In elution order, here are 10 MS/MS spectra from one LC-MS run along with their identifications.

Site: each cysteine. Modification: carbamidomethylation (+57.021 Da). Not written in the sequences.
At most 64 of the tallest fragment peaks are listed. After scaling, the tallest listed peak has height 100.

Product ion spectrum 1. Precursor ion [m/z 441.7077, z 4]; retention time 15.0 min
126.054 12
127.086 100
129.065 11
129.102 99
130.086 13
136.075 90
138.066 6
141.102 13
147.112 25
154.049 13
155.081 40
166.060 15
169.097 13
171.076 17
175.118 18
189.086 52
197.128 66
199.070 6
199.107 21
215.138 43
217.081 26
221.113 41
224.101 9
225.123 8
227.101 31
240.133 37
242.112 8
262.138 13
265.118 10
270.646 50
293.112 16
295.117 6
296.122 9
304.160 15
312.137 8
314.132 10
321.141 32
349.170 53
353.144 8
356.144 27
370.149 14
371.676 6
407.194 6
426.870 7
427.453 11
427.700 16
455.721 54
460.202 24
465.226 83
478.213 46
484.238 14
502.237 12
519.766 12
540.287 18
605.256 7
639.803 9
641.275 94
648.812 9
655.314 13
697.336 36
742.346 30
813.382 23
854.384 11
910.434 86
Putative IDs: {"GPSEPEEKPASDVHER": 0.99}
Formula: C73H114N22O29
Neutral mass: 1762.802 Da
What each peak is: [(127.086, "a2"), (141.102, "PA-CO internal"), (155.081, "b2"), (169.097, "PA internal"), (175.118, "y1"), (189.086, "SE-CO internal"), (199.070, "SE-H2O internal"), (199.107, "EP-CO internal"), (217.081, "SE internal"), (221.113, "y3++"), (224.101, "b3-H2O"), (227.101, "EP internal"), (242.112, "b3"), (270.646, "y4++"), (296.122, "PSE-H2O internal"), (304.160, "y2"), (314.132, "PSE internal"), (353.144, "b4-H2O"), (356.144, "EPE internal"), (371.676, "y6++"), (407.194, "y7++"), (427.453, "y15++++"), (427.700, "b8++"), (455.721, "y8++"), (465.226, "y12+++"), (484.238, "PEEK internal"), (519.766, "y9++"), (540.287, "y4"), (639.803, "y11-H2O++"), (648.812, "y11++"), (655.314, "y5"), (697.336, "y12++"), (742.346, "y6"), (813.382, "y7"), (854.384, "b8"), (910.434, "y8")]

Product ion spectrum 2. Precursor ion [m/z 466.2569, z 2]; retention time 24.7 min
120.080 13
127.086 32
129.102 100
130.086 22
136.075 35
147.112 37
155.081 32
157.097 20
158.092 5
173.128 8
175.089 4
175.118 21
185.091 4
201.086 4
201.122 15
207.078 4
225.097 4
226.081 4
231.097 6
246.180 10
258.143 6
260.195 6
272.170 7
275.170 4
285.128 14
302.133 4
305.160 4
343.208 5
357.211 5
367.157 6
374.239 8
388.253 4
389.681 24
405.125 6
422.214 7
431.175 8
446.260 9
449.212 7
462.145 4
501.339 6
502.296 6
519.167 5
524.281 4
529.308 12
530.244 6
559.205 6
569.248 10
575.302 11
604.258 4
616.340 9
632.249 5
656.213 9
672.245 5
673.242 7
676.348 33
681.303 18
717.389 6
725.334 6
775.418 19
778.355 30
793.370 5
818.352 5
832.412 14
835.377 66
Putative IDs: {"GVVTEAEVK": 0.99}
Formula: C40H70N10O15
Neutral mass: 930.499 Da
What each peak is: [(129.102, "a2"), (130.086, "y1-NH3"), (147.112, "y1"), (157.097, "b2"), (246.180, "y2"), (302.133, "TEA internal"), (357.211, "b4"), (431.175, "TEAE internal"), (446.260, "y4"), (575.302, "y5"), (676.348, "y6"), (775.418, "y7")]

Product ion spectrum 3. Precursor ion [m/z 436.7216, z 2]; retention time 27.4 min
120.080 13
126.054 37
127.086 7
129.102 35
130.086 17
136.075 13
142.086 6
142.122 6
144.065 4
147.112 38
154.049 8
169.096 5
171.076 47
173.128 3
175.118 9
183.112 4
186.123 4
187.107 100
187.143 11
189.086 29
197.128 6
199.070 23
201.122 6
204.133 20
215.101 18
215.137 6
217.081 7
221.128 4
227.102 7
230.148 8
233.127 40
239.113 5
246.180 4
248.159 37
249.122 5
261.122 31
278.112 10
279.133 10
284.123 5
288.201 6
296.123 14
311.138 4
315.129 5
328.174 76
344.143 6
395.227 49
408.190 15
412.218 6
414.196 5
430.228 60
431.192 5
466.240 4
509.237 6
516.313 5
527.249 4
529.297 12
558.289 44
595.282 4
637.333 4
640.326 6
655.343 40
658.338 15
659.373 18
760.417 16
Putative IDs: {"DVEVPEGK": 0.98}
Formula: C37H61N9O15
Neutral mass: 871.429 Da
What each peak is: [(129.102, "y1-H2O"), (130.086, "y1-NH3"), (147.112, "y1"), (186.123, "y2-H2O"), (187.107, "a2"), (204.133, "y2"), (215.101, "b2"), (284.123, "PEG internal"), (344.143, "b3"), (412.218, "y4-H2O"), (430.228, "y4"), (529.297, "y5"), (640.326, "y6-H2O"), (658.338, "y6")]

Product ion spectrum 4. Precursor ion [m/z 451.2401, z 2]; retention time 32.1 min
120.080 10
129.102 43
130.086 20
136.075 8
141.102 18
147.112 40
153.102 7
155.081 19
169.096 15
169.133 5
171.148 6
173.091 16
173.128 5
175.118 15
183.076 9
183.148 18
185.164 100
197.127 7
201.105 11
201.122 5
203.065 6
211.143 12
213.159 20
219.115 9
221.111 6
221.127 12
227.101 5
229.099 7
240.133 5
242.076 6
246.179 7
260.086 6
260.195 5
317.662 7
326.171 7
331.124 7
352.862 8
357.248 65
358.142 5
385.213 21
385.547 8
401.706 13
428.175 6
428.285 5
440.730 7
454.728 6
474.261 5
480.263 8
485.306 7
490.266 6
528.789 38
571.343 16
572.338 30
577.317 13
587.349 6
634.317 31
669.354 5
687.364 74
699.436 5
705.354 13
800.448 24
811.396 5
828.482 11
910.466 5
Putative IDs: {"VPAPENFK": 0.95}
Formula: C42H64N10O12
Neutral mass: 900.466 Da
What each peak is: [(120.080, "immonium F"), (129.102, "y1-H2O"), (130.086, "y1-NH3"), (147.112, "y1"), (169.133, "a2"), (197.127, "b2"), (317.662, "y5++"), (401.706, "y7++"), (634.317, "y5"), (705.354, "y6")]

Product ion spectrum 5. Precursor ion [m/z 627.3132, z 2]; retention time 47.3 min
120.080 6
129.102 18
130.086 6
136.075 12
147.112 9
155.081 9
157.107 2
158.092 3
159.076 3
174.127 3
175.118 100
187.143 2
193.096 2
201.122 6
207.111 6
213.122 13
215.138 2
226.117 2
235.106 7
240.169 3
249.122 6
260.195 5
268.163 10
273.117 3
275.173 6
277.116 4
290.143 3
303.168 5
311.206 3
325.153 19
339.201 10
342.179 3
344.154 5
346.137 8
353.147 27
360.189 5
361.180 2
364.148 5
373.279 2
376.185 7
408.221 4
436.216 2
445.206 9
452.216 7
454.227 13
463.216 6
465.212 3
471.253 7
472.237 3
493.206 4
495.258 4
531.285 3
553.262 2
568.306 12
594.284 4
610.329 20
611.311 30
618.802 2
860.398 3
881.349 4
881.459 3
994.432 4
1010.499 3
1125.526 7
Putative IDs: {"KDESYEELLK": 0.90}
Formula: C55H88N12O21
Neutral mass: 1252.612 Da
What each peak is: [(129.102, "y1-H2O"), (130.086, "y1-NH3"), (136.075, "immonium Y"), (147.112, "y1"), (226.117, "b2-H2O"), (260.195, "y2"), (373.279, "y3"), (618.802, "precursor-NH3++"), (881.349, "b7"), (881.459, "y7"), (994.432, "b8"), (1010.499, "y8"), (1125.526, "y9")]

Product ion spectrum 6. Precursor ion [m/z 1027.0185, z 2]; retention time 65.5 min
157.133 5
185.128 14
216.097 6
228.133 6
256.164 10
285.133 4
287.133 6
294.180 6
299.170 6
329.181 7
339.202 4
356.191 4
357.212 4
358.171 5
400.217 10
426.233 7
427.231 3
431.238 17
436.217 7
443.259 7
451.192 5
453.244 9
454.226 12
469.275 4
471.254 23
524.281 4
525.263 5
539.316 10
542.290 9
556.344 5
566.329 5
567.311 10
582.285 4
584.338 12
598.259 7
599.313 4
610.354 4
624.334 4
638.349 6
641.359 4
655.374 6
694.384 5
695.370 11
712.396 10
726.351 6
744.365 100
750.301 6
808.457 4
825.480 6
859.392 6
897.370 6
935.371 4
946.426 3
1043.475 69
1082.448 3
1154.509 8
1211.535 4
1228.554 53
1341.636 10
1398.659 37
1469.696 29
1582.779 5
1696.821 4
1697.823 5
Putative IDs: {"IAATNLAGIGQPSDPSEHFK": 0.99}
Formula: C90H141N25O30
Neutral mass: 2052.022 Da
What each peak is: [(157.133, "a2"), (185.128, "b2"), (216.097, "TN internal"), (228.133, "NL internal"), (256.164, "b3"), (285.133, "HF internal"), (287.133, "ATN internal"), (294.180, "y2"), (299.170, "NLA internal"), (329.181, "TNL internal"), (339.202, "b4-H2O"), (356.191, "NLAG internal"), (357.212, "b4"), (358.171, "AATN internal"), (400.217, "ATNL internal"), (431.238, "y3"), (443.259, "a5"), (451.192, "PSEH internal"), (453.244, "b5-H2O"), (454.226, "b5-NH3"), (471.254, "b5"), (556.344, "a6"), (566.329, "b6-H2O"), (567.311, "b6-NH3"), (584.338, "b6"), (598.259, "PSEHF internal"), (638.349, "b7-NH3"), (655.374, "b7"), (694.384, "b8-H2O"), (695.370, "b8-NH3"), (712.396, "b8"), (726.351, "y6-H2O"), (744.365, "y6"), (808.457, "b9-NH3"), (825.480, "b9"), (859.392, "y7"), (946.426, "y8"), (1043.475, "y9"), (1154.509, "y10-NH3"), (1211.535, "y11-NH3"), (1228.554, "y11"), (1341.636, "y12"), (1398.659, "y13"), (1469.696, "y14"), (1582.779, "y15"), (1696.821, "y16"), (1697.823, "y16 isotope")]

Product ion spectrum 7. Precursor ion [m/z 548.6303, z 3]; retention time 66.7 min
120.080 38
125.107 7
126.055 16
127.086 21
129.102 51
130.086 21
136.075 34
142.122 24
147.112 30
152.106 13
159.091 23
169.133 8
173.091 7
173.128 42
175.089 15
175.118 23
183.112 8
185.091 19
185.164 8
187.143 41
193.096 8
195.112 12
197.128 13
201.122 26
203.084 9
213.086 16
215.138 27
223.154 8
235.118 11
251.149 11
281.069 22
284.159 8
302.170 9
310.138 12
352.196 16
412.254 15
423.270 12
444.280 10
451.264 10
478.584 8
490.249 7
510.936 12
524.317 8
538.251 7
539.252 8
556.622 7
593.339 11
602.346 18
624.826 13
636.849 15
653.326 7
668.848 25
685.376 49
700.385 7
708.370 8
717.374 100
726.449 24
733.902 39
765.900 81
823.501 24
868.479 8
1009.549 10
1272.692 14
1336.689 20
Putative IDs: {"DPIDPPWPPGKPTVK": 0.99}
Formula: C78H118N18O21
Neutral mass: 1642.869 Da
What each peak is: [(129.102, "y1-H2O"), (130.086, "y1-NH3"), (147.112, "y1"), (159.091, "immonium W"), (185.091, "a2"), (213.086, "b2"), (412.254, "y8++"), (444.280, "y4"), (538.251, "b5"), (593.339, "y11-H2O++"), (602.346, "y11++"), (726.449, "y7"), (823.501, "y8")]

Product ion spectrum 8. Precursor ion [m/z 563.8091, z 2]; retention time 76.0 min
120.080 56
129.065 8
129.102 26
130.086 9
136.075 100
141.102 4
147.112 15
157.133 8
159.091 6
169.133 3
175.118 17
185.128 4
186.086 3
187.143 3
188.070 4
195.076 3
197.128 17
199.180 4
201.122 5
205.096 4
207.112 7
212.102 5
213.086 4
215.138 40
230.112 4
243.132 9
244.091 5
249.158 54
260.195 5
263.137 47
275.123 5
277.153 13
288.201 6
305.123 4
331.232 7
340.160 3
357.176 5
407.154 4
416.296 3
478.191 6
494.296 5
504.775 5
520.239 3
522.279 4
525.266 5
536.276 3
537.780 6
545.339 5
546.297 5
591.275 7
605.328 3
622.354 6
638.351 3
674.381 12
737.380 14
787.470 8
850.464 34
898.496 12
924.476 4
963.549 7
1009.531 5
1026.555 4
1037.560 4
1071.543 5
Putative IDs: {"YLLDQYALK": 0.99}
Formula: C54H83N11O15
Neutral mass: 1125.604 Da
What each peak is: [(129.102, "y1-H2O"), (130.086, "y1-NH3"), (136.075, "immonium Y"), (147.112, "y1"), (249.158, "a2"), (260.195, "y2"), (277.153, "b2"), (331.232, "y3"), (357.176, "LDQ internal"), (407.154, "DQY internal"), (478.191, "DQYA internal"), (494.296, "y4"), (520.239, "LDQY internal"), (605.328, "y5-NH3"), (622.354, "y5"), (737.380, "y6"), (850.464, "y7"), (963.549, "y8")]

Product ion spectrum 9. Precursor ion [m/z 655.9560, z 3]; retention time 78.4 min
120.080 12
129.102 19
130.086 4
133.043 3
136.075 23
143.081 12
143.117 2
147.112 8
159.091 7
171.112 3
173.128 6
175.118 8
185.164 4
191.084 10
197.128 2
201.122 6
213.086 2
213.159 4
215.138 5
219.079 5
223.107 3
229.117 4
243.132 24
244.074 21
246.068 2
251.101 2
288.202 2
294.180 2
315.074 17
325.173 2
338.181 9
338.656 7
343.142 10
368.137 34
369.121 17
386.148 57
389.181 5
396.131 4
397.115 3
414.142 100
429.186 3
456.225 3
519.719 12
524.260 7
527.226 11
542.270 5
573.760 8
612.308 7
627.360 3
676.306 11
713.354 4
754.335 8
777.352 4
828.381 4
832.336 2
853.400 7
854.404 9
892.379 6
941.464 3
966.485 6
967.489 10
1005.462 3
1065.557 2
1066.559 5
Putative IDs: {"SMSYYETVLDTPEM[+15.9949]QR": 0.90}
Formula: C83H128N20O31S2
Neutral mass: 1964.846 Da
What each peak is: [(136.075, "immonium Y"), (175.118, "y1"), (191.084, "a2"), (219.079, "b2"), (338.656, "y5++"), (389.181, "y6++"), (612.308, "y5-CH4SO"), (676.306, "y5"), (713.354, "y6-CH4SO"), (777.352, "y6"), (828.381, "y7-CH4SO"), (892.379, "y7"), (941.464, "y8-CH4SO"), (1005.462, "y8")]

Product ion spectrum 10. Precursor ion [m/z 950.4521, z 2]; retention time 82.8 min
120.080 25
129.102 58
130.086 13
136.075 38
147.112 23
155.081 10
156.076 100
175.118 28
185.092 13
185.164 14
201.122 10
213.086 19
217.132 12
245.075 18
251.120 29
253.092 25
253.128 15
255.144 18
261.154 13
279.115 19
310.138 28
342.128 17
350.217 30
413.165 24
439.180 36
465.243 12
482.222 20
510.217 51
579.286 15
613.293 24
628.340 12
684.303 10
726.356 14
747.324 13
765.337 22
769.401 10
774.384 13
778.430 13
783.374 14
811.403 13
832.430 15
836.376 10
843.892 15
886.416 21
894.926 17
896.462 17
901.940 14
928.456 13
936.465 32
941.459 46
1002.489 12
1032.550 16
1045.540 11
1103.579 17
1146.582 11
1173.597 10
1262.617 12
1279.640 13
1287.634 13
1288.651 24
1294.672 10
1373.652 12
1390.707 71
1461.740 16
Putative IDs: {"MFFGEGQASLSFSHLNK": 0.90}
Formula: C86H126N22O25S
Neutral mass: 1898.890 Da
What each peak is: [(120.080, "immonium F"), (129.102, "y1-H2O"), (130.086, "y1-NH3"), (147.112, "y1"), (251.120, "a2"), (261.154, "y2"), (279.115, "b2"), (811.403, "y15++"), (832.430, "y7"), (941.459, "precursor-H2O++"), (1032.550, "y9"), (1103.579, "y10"), (1288.651, "y12")]

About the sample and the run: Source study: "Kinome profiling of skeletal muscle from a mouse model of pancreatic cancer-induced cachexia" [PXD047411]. The sample originates from Mus musculus. Recorded for this sample: strain: C57BL/6J; material: quadriceps muscle; extract: multiplexed kinase inhibitor bead enrichment. Enzyme used for proteolysis: trypsin. Spectra were recorded on Q Exactive HF using HCD fragmentation.